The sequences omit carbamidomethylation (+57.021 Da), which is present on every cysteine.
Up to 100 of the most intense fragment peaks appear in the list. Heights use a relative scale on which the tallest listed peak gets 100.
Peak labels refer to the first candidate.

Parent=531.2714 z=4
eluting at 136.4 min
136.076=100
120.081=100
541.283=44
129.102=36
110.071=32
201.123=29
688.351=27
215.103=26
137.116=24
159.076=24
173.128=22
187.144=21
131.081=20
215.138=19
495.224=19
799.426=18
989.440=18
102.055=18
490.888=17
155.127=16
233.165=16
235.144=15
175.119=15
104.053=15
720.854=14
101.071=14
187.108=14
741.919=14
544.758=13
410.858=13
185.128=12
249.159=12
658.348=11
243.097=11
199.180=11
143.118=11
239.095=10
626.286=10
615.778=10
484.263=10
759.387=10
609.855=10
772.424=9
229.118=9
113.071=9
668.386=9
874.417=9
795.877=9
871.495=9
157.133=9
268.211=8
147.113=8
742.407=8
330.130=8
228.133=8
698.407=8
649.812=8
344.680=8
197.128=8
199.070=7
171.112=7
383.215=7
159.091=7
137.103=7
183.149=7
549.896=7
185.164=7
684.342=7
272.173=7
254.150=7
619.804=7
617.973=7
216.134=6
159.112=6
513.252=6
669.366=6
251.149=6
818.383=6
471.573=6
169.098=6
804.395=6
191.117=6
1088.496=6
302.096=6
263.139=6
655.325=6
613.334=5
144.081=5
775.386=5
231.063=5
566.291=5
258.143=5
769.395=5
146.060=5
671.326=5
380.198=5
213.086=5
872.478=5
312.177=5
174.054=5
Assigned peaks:
ion	m/z
y1 +R	175.119
y2 +H	312.177
y3 +A	383.215
y4 +T	484.263
y5 +G	541.283
y6 +F	688.351
y6^2	344.680
y7 +A	759.387
y7^2	380.198
y8 +D	874.417
y9 +N[Deamidated]	989.440
y9^2	495.224
y10 +V	1088.496
y10^2	544.758
y11^2 +Y	626.286
y15^2	818.383
y18^3 +LSK	655.325
y19^3 +S	684.342
b2 +AS	159.076
b8	772.424
b9 +V	871.495
y6-NH3	671.326
b3-H2O	254.150
b5-H2O^2	235.144
a2	131.081
internal LG-CO	143.118
internal LG	171.112
internal SL-CO	173.128
internal DV-CO	187.108
internal SL	201.123
internal DV	215.103
internal SK	216.134
internal N[Deamidated]D	231.063
internal VY	263.139
internal N[Deamidated]DA	302.096
internal VN[Deamidated]D	330.130
imm(H)	110.071
imm(F)	120.081
imm(Y)	136.076
Sequence: ASLSKLGDVYVN[Deamidated]DAFGTAHR 0.99
Modifications: deamidation on N12 | Formula: C93H144N26O31 | Calculated monoisotopic mass: 2121.0491 Da | Precursor mass error: +3.5 ppm | Bonds covered: 15 of 19

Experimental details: Taxon: Homo sapiens. Experimental condition: material: prostate tissue (FFPE radical prostatectomy); extract: whole cell protein extract, SAX fractionated; method: Super-SILAC spike-in reference, Q Exactive. Proteins were proteolysed with trypsin. Fragmentation = HCD.